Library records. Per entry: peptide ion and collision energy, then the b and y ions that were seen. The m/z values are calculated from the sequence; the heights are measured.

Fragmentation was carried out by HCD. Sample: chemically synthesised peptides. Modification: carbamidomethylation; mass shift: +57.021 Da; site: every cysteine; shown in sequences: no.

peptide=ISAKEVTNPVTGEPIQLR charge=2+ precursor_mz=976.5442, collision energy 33
175.1190 7 y1
201.1234 3 b2
288.2030 2 y2
400.2554 7 b4
529.2980 24 b5
626.3984 31 y5
628.3665 14 b6
712.3988 1 y13 2+
729.4141 6 b7
755.4410 4 y6
812.4625 17 y7
840.9676 3 y15 2+
843.4570 6 b8
876.4861 3 y16 2+
913.5101 20 y8
920.0021 2 y17 2+
1012.5786 7 y9
1039.5782 2 b10
1109.6313 100 y10
1223.6743 30 y11
1324.7219 44 y12
1326.6899 3 b13
1423.7904 21 y13
1552.8330 16 y14

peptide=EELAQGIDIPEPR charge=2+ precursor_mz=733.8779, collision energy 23
175.1190 1 y1
259.0925 25 b2
272.1717 25 y2
372.1765 24 b3
401.2143 4 y3
443.2137 18 b4
498.2671 100 y4
512.7747 12 y9 2+
548.2933 7 y10 2+
571.2722 18 b5
604.8353 16 y11 2+
611.3511 24 y5
628.2937 7 b6
726.3781 61 y6
741.3777 14 b7
839.4622 15 y7
856.4047 14 b8
896.4836 91 y8
969.4888 22 b9
1024.5422 43 y9
1095.5793 28 y10
1195.5841 4 b11
1208.6633 8 y11

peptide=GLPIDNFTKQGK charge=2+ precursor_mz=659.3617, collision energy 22
171.1128 1 b2
204.1343 1 y2
268.1656 2 b3
332.1928 2 y3
496.2766 1 b5
561.3355 1 y5
574.3090 100 y10 2+
822.4468 3 y7
937.4738 4 y8
1050.5579 2 y9
1114.5891 2 b10
1147.6106 5 y10

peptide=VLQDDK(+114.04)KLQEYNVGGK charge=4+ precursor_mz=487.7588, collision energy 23
147.1128 7 y1
180.6157 4 y4 2+
204.1343 4 y2
213.1598 27 b2
237.6372 3 y5 2+
261.1557 48 y3
319.1689 4 y6 2+
341.2183 7 b3
360.2242 24 y4
394.8874 3 b9 3+
437.9016 7 b10 3+
447.7194 3 y8 2+
456.2453 4 b4
459.9210 5 y11 3+
474.2671 33 y5
492.2561 6 b11 3+
498.2633 10 y12 3+
530.2704 9 b12 3+
536.6057 11 y13 3+
579.2918 72 y14 3+
616.9865 100 y15 3+
637.3304 12 y6
656.3488 19 b10 2+
737.8804 8 b11 2+
766.3730 9 y7
794.9019 23 b12 2+
804.4048 14 y13 2+

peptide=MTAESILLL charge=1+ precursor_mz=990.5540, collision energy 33
233.0954 59 b2
245.1860 23 y2
304.1326 36 b3
358.2700 8 y3
433.1751 100 b4
520.2072 77 b5
633.2913 62 b6
746.3753 26 b7
859.4594 7 b8

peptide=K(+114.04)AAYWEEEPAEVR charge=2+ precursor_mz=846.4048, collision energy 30
175.1190 11 y1
274.1874 21 y2
314.1823 28 b2
385.2194 58 b3
403.2299 4 y3
474.2671 3 y4
548.2827 38 b4
571.3198 57 y5
700.3624 25 y6
734.3621 18 b5
829.4050 39 y7
863.4046 10 b6
958.4476 66 y8
992.4472 7 b7
1121.4899 11 b8
1144.5270 100 y9
1289.5797 3 b10
1307.5902 64 y10
1378.6273 77 y11
1418.6223 3 b11
1449.6644 20 y12

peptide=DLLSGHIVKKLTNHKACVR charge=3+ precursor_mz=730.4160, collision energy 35
175.1190 56 y1
229.1183 100 b2
274.1874 5 y2
342.2024 19 b3
385.7081 24 y6 2+
429.2344 5 b4
434.2180 17 y3
442.7296 9 y7 2+
493.2534 9 y8 2+
505.2551 66 y4
549.7955 9 y9 2+
613.8430 17 y10 2+
623.3148 26 b6
633.3501 63 y5
677.8904 14 y11 2+
727.4246 29 y12 2+
736.3988 13 b7
770.4090 31 y6
783.9667 18 y13 2+
835.4672 9 b8
842.9965 3 b15 2+
852.4962 7 y14 2+
881.0068 10 y15 2+
884.4519 23 y7
924.5229 27 y16 2+
981.0649 5 y17 2+
985.4996 28 y8
1098.5836 25 y9
1226.6786 15 y10

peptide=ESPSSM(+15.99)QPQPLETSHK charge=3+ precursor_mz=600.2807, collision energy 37
147.1128 4 y1
217.0819 5 b2
284.1717 15 y2
371.2037 10 y3
406.2191 9 y7 2+
472.2514 17 y4
518.7747 2 y9 2+
601.2940 20 y5
635.2341 1 b6
714.3781 13 y6
763.2927 4 b7
791.8801 3 y14 2+
811.4308 100 y7
1036.5422 22 y9